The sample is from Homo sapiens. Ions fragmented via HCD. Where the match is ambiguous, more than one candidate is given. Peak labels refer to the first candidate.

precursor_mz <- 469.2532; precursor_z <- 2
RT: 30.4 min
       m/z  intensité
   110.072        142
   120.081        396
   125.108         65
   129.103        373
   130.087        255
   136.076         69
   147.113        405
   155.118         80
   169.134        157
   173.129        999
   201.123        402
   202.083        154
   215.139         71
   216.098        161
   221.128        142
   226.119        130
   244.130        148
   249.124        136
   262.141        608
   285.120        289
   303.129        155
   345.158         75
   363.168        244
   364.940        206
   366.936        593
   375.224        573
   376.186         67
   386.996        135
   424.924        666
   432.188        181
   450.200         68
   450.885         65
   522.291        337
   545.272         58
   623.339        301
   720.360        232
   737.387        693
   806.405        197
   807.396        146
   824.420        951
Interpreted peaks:
  120.081 imm. F
  129.103 y(1)-H2O
  130.087 y(1)-NH3
  147.113 y(1)
  173.129 a(2)
  201.123 b(2)
  202.083 internal SN
  216.098 internal NT
  221.128 internal TF-CO
  244.130 y(2)-H2O
  249.124 internal TF
  262.141 y(2)
  285.120 internal SNT-H2O
  303.129 internal SNT
  345.158 internal NTF-H2O
  363.168 internal NTF
  375.224 y(3)
  376.186 internal FLD
  450.200 internal SNTF
  522.291 y(4)
  545.272 b(5)-H2O
  623.339 y(5)
  720.360 y(6)-NH3
  737.387 y(6)
  806.405 y(7)-H2O
  807.396 y(7)-NH3
  824.420 y(7)
Matches:
1. ISNTFLDK, probability 99%
Modified residues: none; Chemical formula: C42H68N10O14; Error: +0.2 ppm; Matched intensity: 77%; Cleavages seen: 7 of 7; Precursor neutral mass: 936.492 Da; Order not fixed by the main ion series: none